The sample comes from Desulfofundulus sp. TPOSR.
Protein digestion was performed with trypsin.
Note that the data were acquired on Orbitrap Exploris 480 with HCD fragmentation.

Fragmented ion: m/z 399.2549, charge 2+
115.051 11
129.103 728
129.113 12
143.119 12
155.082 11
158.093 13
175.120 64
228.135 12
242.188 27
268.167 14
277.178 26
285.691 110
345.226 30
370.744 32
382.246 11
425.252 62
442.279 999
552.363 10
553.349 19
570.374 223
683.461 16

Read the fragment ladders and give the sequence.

The precursor ion (m/z 399.2549, charge 2+) has a neutral mass of 796.495 Da.

y ions in order from the C-terminus, measured from water plus a proton (19.018):
y1 175.120: +156.102 = R
y3 345.226: +170.106 = a gap that could be A + V, or G + L/I
y4 442.279: +97.053 = P
y5 570.374: +128.095 = K
y6 683.461: +113.087 = L/I
From: last y ion; to: whole peptide (MH+); difference: 114.04 = tentatively N, or G + G

b ladder, read from the N-terminal end, beginning with a proton (1.007):
b ion 115.051: +114.044 = tentatively N, or G + G
b ion 228.135: +113.084 = L/I

What the steps support is [gap 114.044]LKP[gap 170.106]R; they leave the rest open. Leu and Ile weigh the same, so both are written L.

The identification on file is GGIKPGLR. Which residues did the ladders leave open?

GG weighs 114.043, for the gap of 114.044.
GL weighs 170.106, for the gap of 170.106.
Calculated mass 796.492 Da; observed 796.495 Da.

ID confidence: confident
Peak labels: y1 175.120, y3 345.226, y4 442.279, y5 570.374, y5++ 285.691, y6 683.461, y7++ 370.744, b2 115.051, b3 228.135, y1-NH3 158.093, y4-NH3 425.252, y5-NH3 553.349, y5-NH3++ 277.178, PG internal 155.082, IK internal 242.188, PGL internal 268.167, imm. R 129.113